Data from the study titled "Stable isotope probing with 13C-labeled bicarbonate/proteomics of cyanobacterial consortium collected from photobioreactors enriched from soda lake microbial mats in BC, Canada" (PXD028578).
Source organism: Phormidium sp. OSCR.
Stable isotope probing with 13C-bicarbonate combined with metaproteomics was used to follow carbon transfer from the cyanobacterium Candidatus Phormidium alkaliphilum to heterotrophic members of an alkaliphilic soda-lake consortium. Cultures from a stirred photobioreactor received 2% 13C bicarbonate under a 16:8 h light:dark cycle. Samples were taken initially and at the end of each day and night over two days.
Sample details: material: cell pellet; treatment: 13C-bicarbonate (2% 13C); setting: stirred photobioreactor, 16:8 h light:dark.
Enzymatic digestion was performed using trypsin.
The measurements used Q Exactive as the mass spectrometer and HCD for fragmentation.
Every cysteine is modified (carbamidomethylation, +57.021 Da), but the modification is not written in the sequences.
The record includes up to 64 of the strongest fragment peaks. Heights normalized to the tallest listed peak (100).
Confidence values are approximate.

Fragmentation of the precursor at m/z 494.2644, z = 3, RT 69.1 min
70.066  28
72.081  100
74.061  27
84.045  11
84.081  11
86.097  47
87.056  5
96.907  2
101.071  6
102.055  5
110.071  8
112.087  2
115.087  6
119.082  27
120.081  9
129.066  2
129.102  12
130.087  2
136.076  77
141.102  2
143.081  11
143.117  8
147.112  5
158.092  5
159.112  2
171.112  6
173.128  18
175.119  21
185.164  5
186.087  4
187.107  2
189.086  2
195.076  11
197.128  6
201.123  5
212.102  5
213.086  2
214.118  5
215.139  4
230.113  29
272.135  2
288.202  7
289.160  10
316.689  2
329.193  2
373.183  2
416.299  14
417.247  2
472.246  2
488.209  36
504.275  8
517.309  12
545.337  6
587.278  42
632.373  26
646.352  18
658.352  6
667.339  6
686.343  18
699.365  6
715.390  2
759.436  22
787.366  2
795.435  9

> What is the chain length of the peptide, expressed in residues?
The peptide is 12 residues long.

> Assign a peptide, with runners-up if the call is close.
DRTDVVYSEIRK, 99%

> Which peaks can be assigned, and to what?
m/z 72.081: immonium V
m/z 74.061: y1++
m/z 84.045: immonium E-H2O
m/z 84.081: immonium K-NH3
m/z 86.097: immonium L/I
m/z 102.055: immonium E
m/z 112.087: immonium R-NH3
m/z 129.102: y1-H2O+
m/z 130.087: y1-NH3+
m/z 136.076: immonium Y
m/z 147.112: y1+
m/z 272.135: b2+
m/z 316.689: y5++
m/z 373.183: b3+
m/z 416.299: y3+
m/z 488.209: b4+
m/z 545.337: y4+
m/z 587.278: b5+
m/z 632.373: y5+
m/z 658.352: a6+
m/z 686.343: b6+
m/z 795.435: y6+

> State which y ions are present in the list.
y1, y3, y4, y5 and y6.

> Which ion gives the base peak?
m/z 72.081, ion immonium V, the immonium ion of valine.

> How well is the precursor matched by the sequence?
We calculate m/z 494.2633, so the error is +2.2 ppm.

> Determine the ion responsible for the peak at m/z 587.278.
m/z 587.278 is identified as b5+, representing the first 5 residues (DRTDV), charge 1+.